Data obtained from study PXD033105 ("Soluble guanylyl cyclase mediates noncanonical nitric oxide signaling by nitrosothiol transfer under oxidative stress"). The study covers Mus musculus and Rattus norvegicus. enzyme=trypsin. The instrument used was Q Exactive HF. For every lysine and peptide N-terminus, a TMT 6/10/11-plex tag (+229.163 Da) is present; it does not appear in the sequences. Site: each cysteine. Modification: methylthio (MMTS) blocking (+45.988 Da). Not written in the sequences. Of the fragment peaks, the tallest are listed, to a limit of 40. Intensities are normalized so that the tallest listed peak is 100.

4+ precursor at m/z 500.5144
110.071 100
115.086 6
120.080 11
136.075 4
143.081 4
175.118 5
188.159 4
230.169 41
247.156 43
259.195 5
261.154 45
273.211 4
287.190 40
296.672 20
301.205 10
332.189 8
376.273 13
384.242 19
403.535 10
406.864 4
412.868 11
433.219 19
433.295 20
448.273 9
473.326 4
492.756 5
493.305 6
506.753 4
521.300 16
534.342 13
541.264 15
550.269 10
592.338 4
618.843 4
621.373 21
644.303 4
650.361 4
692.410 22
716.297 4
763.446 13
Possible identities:
- GPHAASDFSHAASTGK, confident, 99%
Error: -2.0 ppm
Explained intensity: 80%
Bonds covered: 14 of 15
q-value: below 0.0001
Taxon: Rattus norvegicus
Neutral mass: 1998.028 Da
Matched peaks: imm H at 110.071 | int. AA-CO at 115.086 | imm F at 120.080 | int. AA at 143.081 | tag ion at 230.169 | a1 at 259.195 | b3++ at 261.154 | b1 at 287.190 | b4++ at 296.672 | b5++ at 332.189 | y1 at 376.273 | b2 at 384.242 | b10+++ at 412.868 | b7++ at 433.219 | y2 at 433.295 | a3 at 493.305 | b8++ at 506.753 | b3 at 521.300 | y3 at 534.342 | b9-H2O++ at 541.264 | b9++ at 550.269 | b4 at 592.338 | y4 at 621.373 | y5 at 692.410 | y6 at 763.446